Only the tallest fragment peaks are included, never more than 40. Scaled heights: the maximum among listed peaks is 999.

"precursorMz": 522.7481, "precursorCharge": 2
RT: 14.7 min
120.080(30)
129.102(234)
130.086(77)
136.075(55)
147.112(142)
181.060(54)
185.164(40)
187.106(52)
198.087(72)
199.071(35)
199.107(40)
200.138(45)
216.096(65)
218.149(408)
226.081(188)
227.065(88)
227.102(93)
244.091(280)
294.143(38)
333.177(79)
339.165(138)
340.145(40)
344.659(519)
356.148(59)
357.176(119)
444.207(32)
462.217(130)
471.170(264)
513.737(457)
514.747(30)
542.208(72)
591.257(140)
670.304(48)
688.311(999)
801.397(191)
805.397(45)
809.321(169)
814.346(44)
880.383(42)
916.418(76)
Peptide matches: {"QDLPEEDAK": "99%"}
Molecular formula: C43H69N11O19; Theoretical neutral mass: 1043.4771 Da; Precursor mass error: +4.3 ppm; Bonds covered: 8 of 8; Source protein: Heat shock protein 110 (hsp-110, Q05036); Location: 188-196
Marked peaks: y6 688.311 | y6++ 344.659 | precursor-H2O++ 513.737 | y2 218.149 | b2 244.091 | int PEED 471.170 | y1-H2O 129.102 | y7 801.397 | b2-H2O 226.081 | b7-H2O 809.321 | y1 147.112 | y5 591.257 | b3-H2O 339.165 | y4 462.217 | b3 357.176 | int PE 227.102 | b2-NH3 227.065 | y3 333.177 | y1-NH3 130.086 | y8 916.418 | int PEEDA 542.208 | a2 216.096 | y6-H2O 670.304 | y2-H2O 200.138 | int PE-CO 199.107 | b3-NH3 340.145 | y4-H2O 444.207

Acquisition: organism=Caenorhabditis elegans. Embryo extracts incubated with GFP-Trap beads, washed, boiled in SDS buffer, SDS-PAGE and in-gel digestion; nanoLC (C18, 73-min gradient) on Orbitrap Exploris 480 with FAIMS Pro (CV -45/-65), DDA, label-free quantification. Conditions of this sample: material: embryos; treatment: heat stress (26 °C); extract: GFP-Trap immunoprecipitation. Proteins were subjected to digestion with trypsin. Measured on Orbitrap Exploris 480 (HCD).